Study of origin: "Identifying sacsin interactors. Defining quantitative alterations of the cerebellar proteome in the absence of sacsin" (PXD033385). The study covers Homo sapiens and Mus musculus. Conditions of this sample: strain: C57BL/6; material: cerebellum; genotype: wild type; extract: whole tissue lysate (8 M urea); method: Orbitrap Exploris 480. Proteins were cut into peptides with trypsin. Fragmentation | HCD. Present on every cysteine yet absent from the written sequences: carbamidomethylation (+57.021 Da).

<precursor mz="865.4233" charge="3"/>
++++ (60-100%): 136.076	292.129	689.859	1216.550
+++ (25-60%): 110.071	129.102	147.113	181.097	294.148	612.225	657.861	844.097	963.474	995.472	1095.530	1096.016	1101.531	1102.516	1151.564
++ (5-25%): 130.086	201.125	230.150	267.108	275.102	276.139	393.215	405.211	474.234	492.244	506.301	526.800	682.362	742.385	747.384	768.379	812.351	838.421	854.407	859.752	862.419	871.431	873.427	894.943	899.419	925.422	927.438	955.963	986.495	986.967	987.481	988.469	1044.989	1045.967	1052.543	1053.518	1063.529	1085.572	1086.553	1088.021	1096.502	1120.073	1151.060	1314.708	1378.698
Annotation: {"y1": 147.113, "y2": 294.148, "y3": 393.215, "y4": 506.301, "y8 2+": 526.800, "y11": 1378.698, "y11 2+": 689.859, "y12 2+": 747.384, "y14 2+": 862.419, "y16 2+": 995.472, "y18 2+": 1095.530, "y19 3+": 768.379, "b2": 292.129, "b3": 405.211, "b4": 492.244, "b6": 742.385, "b7": 871.431, "b9": 1101.531, "b10": 1216.550, "b17 2+": 1044.989, "b19 2+": 1151.060, "y1-H2O": 129.102, "y1-NH3": 130.086, "y2-CH4SO": 230.150, "y2-H2O": 276.139, "y11-CH4SO": 1314.708, "y11-CH4SO 2+": 657.861, "y16-CH4SO 2+": 963.474, "y16-NH3 2+": 986.967, "y18-CH4SO 2+": 1063.529, "b2-NH3": 275.102, "b4-H2O": 474.234, "b7-NH3": 854.407, "parent-NH3 3+": 859.752, "int(LS)": 201.125, "int(HE)": 267.108, "imm(H)": 110.071, "imm(Y)": 136.076, "b19 2+ 13C": 1151.564}
Ranking:
1) YQLSIHETEDPNDNRYLLVM[+15.9949]K [99%]
Molecular formula: C113H176N30O38S | Calculated monoisotopic mass: 2593.2483 Da | Precursor mass error: -0.1 ppm | Matched intensity: 71% | Backbone bonds with an ion: 13 of 20 | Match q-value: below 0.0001